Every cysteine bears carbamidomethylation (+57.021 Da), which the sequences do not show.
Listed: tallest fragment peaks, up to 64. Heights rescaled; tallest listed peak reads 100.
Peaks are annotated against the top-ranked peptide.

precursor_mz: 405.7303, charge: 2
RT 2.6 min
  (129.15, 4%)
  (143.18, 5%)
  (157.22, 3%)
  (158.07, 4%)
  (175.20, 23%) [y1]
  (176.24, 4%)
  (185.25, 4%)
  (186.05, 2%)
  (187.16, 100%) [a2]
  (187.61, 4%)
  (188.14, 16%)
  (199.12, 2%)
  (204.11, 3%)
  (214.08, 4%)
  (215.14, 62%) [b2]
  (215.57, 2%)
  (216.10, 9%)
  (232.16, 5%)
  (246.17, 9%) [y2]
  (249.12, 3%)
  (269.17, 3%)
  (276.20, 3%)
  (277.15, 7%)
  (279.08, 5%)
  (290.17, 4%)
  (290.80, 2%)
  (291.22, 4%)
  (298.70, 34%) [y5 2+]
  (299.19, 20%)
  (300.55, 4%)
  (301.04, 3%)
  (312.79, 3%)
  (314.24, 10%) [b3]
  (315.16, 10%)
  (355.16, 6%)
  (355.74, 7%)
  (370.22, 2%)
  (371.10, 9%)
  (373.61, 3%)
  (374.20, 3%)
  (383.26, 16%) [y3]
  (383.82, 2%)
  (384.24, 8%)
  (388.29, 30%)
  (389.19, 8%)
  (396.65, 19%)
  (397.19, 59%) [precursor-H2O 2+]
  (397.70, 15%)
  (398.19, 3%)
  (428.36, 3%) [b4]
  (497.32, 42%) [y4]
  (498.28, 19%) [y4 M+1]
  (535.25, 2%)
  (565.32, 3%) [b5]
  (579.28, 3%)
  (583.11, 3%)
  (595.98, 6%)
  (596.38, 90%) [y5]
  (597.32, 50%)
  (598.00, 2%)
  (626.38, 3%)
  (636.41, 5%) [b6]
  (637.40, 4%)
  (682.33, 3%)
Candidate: TLVNHAR
Conf.: confident, 99%
Modified residues: none; Elemental formula: C34H59N13O10; Mass error: -5.8 ppm; Intensity explained: 59%; From protein: Proteasome alpha-type subunits domain-containing protein (AB1Y20_022179, A0AB34JFF4); Residues: 87-93; Organism: Prymnesium parvum; Measured neutral mass: 809.446 Da

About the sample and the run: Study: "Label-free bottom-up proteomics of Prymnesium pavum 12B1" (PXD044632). The sample is from Prymnesium parvum. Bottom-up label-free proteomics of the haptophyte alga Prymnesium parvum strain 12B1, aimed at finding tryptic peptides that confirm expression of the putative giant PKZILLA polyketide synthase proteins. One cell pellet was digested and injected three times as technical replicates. Conditions of this sample: strain: 12B1; material: lyophilized cell pellet; extract: tryptic peptides (urea/SDS lysate). The protease here was trypsin. Fragmentation was carried out by CID, with Orbitrap Fusion as the instrument. The fragment scans are low resolution (about ±0.5 m/z).